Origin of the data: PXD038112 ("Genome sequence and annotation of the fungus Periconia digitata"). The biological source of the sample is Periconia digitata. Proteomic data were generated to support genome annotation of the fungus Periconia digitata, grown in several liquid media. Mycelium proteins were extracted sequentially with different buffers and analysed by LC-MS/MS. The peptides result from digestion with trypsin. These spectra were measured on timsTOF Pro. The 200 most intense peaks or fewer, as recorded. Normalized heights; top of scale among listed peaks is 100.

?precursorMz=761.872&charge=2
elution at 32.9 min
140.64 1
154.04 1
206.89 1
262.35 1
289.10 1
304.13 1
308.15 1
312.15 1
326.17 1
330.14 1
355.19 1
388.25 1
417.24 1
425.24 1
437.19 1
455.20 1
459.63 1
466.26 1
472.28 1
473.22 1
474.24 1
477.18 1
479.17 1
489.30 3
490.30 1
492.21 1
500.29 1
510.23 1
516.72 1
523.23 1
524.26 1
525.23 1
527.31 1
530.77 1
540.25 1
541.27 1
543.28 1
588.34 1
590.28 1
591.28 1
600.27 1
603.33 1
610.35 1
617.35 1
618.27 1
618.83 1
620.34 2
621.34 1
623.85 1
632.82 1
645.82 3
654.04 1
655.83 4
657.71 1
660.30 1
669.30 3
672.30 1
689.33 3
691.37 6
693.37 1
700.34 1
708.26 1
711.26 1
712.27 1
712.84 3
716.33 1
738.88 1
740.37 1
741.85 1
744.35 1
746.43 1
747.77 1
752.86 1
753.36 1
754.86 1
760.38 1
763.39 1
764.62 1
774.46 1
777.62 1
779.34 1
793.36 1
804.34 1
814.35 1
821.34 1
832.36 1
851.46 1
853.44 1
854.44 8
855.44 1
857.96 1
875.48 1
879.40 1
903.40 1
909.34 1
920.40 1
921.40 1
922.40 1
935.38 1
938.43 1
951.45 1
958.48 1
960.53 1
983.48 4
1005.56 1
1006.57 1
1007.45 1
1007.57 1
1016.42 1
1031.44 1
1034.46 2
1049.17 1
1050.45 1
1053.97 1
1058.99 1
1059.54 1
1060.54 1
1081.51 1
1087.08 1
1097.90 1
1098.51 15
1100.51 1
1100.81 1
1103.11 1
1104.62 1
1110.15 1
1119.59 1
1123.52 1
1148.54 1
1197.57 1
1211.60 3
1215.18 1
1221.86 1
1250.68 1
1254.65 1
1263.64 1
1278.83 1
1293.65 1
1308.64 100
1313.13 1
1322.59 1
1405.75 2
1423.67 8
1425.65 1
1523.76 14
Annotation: 304.13 int(AMT), 312.15 b3, 388.25 y3, 425.24 b4, 472.28 y4-NH3, 489.30 y4, 490.30 y4 13C, 620.34 y5, 621.34 y5 13C, 645.82 y11-H2O++, 669.30 b6, 691.37 y6, 752.86 parent-H2O++, 753.36 parent-NH3++, 814.35 b7-H2O, 832.36 b7, 854.44 y7, 855.44 y7 13C, 903.40 b8, 983.48 y8, 1016.42 b9-H2O, 1034.46 b9, 1098.51 y9, 1211.60 y10, 1308.64 y11, 1423.67 y12
Leading candidate: VDPIDEYAMTQLK [confident]
Modifications: none; Elemental formula: C67H107N15O23S; Matched intensity: 70%; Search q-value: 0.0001; Source protein: Histidine kinase/HSP90-like ATPase domain-containing protein (PDIGIT_LOCUS8746, A0A9W4XS87); Residues: 496-508; Taxon: Periconia digitata; Precursor neutral mass: 1521.729 Da; Cleavage: one end was not made by the enzyme; Residues whose order the peaks leave open: Q11-K13